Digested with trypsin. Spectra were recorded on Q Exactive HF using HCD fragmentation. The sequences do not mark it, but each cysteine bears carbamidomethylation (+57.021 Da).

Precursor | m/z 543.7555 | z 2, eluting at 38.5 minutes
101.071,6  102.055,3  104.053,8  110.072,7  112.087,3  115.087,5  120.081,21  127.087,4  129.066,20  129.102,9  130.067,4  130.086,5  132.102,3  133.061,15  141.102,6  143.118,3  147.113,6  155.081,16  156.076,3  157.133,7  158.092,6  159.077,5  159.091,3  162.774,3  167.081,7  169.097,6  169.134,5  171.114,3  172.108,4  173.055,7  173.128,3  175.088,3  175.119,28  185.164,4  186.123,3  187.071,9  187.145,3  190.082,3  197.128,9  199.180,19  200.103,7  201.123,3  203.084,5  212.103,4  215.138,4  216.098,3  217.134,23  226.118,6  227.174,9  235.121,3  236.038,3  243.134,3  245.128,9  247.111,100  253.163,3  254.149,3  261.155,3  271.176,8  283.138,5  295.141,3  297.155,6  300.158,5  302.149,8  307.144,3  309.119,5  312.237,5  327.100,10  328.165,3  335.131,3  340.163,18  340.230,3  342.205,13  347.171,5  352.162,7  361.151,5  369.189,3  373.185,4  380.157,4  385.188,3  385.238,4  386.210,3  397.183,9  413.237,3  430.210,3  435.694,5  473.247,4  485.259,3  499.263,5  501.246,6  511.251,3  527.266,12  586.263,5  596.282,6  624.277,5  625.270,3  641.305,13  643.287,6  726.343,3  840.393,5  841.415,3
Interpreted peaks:
247.11: y2 +PM
361.15: y3 +N
586.26: y6 +PGA
643.29: y7 +G
129.07: b2 +AG
200.10: b3 +A
297.16: b4 +P
501.25: b6 +FG
726.34: b9 +PGA
840.39: b10 +N
101.07: a2
172.11: a3
473.25: a6
212.10: internal GPG
226.12: internal GAP
283.14: internal ANP
302.15: internal PFG
340.16: internal PGAN
373.19: internal GAPF
104.05: imm M
120.08: imm F
Candidates, best first:
1) AGAPFGPGANPM	firm, 99%
Elemental formula: C48H71N13O14S
Calculated monoisotopic mass: 1085.4964 Da
Bond coverage: 7 of 11
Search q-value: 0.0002
Order not shown by the fragments: A1-G2, P7-A9, P11-M12